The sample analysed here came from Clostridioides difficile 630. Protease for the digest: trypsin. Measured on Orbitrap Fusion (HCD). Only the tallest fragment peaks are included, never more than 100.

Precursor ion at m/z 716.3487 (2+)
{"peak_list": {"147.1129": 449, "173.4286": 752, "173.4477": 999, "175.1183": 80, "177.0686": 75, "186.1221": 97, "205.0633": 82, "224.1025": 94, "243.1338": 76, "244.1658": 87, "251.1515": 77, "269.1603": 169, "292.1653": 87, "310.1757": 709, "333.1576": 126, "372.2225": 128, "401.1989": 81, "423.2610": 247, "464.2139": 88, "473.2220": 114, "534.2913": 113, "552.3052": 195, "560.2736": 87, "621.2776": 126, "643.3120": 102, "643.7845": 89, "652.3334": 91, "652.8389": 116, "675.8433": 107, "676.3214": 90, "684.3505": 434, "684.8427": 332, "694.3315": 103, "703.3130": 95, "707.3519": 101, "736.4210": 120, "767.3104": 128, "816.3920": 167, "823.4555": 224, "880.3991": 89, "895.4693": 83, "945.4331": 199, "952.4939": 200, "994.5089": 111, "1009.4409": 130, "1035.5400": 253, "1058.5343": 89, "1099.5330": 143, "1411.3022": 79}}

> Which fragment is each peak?
147.11 is y1 | 310.18 is y2 | 423.26 is y3 | 552.31 is y4 | 736.42 is y6 | 823.46 is y7 | 952.49 is y8 | 1099.53 is y9 | 205.06 is b2 | 333.16 is b3 | 767.31 is b7 | 880.40 is b8 | 1009.44 is b9 | 292.17 is y2-H2O | 534.29 is y4-H2O | 1035.54 is y9-CH4SO | 269.16 is b3-CH4SO | 816.39 is b8-CH4SO | 945.43 is b9-CH4SO | 177.07 is a2 | 684.35 is p-CH4SO^2+ | 707.35 is p-H2O^2+

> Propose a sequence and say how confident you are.
M[Oxidation]GKM[Oxidation]ESAIELYK
Conf.: confident, 99%

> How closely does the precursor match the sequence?
Computed m/z 716.3465, giving +3.0 ppm error.